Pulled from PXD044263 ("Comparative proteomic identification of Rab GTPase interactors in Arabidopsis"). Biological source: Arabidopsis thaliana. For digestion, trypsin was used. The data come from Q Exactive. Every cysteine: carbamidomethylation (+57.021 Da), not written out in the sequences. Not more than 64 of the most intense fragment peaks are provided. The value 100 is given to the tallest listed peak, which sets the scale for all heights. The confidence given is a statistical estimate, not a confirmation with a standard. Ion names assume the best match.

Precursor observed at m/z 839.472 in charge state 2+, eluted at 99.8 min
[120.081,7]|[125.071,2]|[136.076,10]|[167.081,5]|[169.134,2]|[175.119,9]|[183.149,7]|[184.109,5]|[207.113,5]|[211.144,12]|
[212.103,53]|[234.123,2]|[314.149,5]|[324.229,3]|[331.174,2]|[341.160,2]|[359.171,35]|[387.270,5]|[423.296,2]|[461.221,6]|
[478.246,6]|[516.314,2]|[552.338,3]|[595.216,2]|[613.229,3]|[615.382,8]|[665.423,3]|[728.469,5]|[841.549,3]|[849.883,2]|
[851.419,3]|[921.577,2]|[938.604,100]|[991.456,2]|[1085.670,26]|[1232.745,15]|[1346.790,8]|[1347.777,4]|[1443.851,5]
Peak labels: 120.081 [F immonium] | 136.076 [Y immonium] | 175.119 [y1] | 183.149 [internal-PL-CO] | 184.109 [internal-PN-CO] | 207.113 [a2] | 211.144 [internal-PL] | 212.103 [internal-PN] | 314.149 [b3-H2O] | 324.229 [internal-PLL] | 359.171 [internal-PNF] | 387.270 [y3] | 423.296 [internal-PLLV] | 516.314 [y4] | 552.338 [internal-PLLVE] | 615.382 [y5] | 665.423 [internal-PLLVEL] | 728.469 [y6] | 841.549 [y7] | 921.577 [y8-NH3] | 938.604 [y8] | 1085.670 [y9] | 1232.745 [y10] | 1346.790 [y11]
Rank 1: YAPNFFPLLVELVR
Assignment confidence: 99%
Mods: none; Elemental formula: C83H124N18O19; Calculated mass: 1676.9290 Da; Bonds covered: 10 of 13; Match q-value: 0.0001